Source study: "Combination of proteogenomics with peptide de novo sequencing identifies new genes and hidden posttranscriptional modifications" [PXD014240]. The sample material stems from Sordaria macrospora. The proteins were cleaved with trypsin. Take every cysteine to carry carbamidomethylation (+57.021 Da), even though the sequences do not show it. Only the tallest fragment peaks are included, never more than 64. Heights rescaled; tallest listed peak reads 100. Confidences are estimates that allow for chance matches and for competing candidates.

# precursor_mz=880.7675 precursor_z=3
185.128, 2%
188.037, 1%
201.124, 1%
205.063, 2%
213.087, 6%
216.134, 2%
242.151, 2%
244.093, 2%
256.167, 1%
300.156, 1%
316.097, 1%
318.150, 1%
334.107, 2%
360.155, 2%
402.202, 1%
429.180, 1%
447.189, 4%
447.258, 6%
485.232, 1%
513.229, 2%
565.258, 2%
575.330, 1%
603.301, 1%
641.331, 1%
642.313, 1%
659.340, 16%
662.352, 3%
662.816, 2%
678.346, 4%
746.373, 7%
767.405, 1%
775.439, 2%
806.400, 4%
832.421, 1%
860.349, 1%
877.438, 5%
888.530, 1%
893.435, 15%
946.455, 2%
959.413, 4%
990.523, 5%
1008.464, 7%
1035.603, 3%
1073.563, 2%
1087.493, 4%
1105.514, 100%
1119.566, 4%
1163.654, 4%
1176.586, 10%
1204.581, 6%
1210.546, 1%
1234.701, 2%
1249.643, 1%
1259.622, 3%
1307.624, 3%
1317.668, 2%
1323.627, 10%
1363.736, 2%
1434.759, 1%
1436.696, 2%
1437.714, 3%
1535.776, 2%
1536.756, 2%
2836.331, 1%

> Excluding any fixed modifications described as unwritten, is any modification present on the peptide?
Yes, as follows: oxidation on M12.

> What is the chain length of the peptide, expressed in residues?
Peptide length = 24 residues.

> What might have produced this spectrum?
SKADYLQALEGM[+15.9949]IVPDFSPDSNVK, very high

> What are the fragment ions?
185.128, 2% internal AL
188.037, 1% ?
201.124, 1% ?
205.063, 2% internal GM[+15.9949]
213.087, 6% internal PD
216.134, 2% b2
242.151, 2% internal LQ
244.093, 2% ?
256.167, 1% ?
300.156, 1% internal LEG
316.097, 1% internal EGM[+15.9949]-H2O
318.150, 1% internal GM[+15.9949]I
334.107, 2% internal EGM[+15.9949]
360.155, 2% internal PDF
402.202, 1% b4
429.180, 1% ?
447.189, 4% internal LEGM[+15.9949]
447.258, 6% y4
485.232, 1% ?
513.229, 2% internal PDSNV
565.258, 2% b5
575.330, 1% ?
603.301, 1% ?
641.331, 1% y6-H2O
642.313, 1% y6-NH3
659.340, 16% y6
662.352, 3% ?
662.816, 2% ?
678.346, 4% b6
746.373, 7% y7
767.405, 1% ?
775.439, 2% ?
806.400, 4% b7
832.421, 1% ?
860.349, 1% ?
877.438, 5% b8
888.530, 1% ?
893.435, 15% y8
946.455, 2% ?
959.413, 4% ?
990.523, 5% b9
1008.464, 7% y9
1035.603, 3% ?
1073.563, 2% ?
1087.493, 4% y10-H2O
1105.514, 100% y10
1119.566, 4% b10
1163.654, 4% ?
1176.586, 10% b11
1204.581, 6% y11
1210.546, 1% ?
1234.701, 2% ?
1249.643, 1% ?
1259.622, 3% b12-CH4SO
1307.624, 3% ?
1317.668, 2% y12
1323.627, 10% b12
1363.736, 2% ?
1434.759, 1% ?
1436.696, 2% b13
1437.714, 3% ?
1535.776, 2% b14
1536.756, 2% ?
2836.331, 1% ?

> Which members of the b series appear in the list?
b2, b4, b5, b6, b7, b8, b9, b10, b11, b12, b13 and b14.

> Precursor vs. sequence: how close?
The calculated value is m/z 880.7669, and the resulting error is +0.7 ppm.